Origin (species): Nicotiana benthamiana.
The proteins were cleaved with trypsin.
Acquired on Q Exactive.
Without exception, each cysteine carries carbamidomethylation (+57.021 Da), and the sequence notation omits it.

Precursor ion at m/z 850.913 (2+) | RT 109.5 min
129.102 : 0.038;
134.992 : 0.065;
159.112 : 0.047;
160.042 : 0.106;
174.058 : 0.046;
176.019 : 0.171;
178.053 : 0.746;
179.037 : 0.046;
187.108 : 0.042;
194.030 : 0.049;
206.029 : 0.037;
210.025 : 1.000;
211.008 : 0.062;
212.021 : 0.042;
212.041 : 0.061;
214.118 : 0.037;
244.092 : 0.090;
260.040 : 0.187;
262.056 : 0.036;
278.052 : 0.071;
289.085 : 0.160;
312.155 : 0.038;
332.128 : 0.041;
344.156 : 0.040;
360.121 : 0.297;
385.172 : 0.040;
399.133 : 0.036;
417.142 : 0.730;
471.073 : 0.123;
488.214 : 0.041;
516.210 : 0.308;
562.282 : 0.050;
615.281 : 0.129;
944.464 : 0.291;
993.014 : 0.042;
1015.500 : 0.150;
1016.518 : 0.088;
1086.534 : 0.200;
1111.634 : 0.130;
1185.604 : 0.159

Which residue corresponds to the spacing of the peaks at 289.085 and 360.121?
Here the gap is 71.036, a match for alanine (A) with its residue mass of 71.037.

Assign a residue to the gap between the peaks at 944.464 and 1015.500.
The interval measures 71.036 and matches alanine (A), residue mass 71.037.

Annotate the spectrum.
m/z 129.10: y1-H2O
m/z 174.06: b1
m/z 244.09: internal-EN
m/z 289.09: b2
m/z 312.16: internal-PVD
m/z 332.13: a3
m/z 360.12: b3
m/z 399.13: b4-H2O
m/z 417.14: b4
m/z 488.21: a5
m/z 516.21: b5
m/z 562.28: y5
m/z 615.28: b6
m/z 944.46: y9
m/z 1015.50: y10
m/z 1086.53: y11
m/z 1185.60: y12

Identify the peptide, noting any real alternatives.
[+42.0106]-MDAGVVAAPVDATAENK, probability 99%

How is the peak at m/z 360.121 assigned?
The ion b3 accounts for m/z 360.121: the first 3 residues (MDA), charge 1+.

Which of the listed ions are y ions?
y5, y9, y10, y11 and y12.

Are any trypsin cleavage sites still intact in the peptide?
None.